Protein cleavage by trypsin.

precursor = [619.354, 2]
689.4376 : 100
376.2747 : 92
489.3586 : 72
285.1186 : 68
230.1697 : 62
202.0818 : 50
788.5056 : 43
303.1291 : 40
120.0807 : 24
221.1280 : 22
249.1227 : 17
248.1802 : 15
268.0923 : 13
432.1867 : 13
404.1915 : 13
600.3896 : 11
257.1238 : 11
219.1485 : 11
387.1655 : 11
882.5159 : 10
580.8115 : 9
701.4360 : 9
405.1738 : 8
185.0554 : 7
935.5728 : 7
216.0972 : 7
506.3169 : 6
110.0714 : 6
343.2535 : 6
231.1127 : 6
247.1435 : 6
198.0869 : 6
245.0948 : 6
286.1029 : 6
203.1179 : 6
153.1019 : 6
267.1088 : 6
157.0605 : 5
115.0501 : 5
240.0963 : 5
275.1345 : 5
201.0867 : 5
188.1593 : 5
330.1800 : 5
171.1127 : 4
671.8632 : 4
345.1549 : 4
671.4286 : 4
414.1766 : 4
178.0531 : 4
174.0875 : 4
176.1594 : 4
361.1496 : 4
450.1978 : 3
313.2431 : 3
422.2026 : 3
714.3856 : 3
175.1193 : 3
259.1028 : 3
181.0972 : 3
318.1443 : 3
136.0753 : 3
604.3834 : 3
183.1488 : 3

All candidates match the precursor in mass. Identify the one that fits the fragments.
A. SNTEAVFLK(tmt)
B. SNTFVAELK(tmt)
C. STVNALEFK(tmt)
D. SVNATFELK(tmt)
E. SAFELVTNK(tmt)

The answer is SNTFVAELK(tmt), option B.

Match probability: 0.99
Fragment assignments:
- 376.2747: y1
- 489.3586: y2
- 689.4376: y4
- 788.5056: y5
- 935.5728: y6
- 202.0818: b2
- 303.1291: b3
- 450.1978: b4
- 600.3896: y3-H2O
- 671.4286: y4-H2O
- 185.0554: b2-NH3
- 285.1186: b3-H2O
- 286.1029: b3-NH3
- 432.1867: b4-H2O
- 174.0875: a2
- 275.1345: a3
- 422.2026: a4
- 171.1127: int VA
- 198.0869: int NT-H2O
- 201.0867: int AE
- 216.0972: int NT
- 219.1485: int FV-CO
- 221.1280: int TF-CO
- 231.1127: int TF-H2O
- 247.1435: int FV
- 249.1227: int TF
- 120.0807: immonium F
- 230.1697: whole tag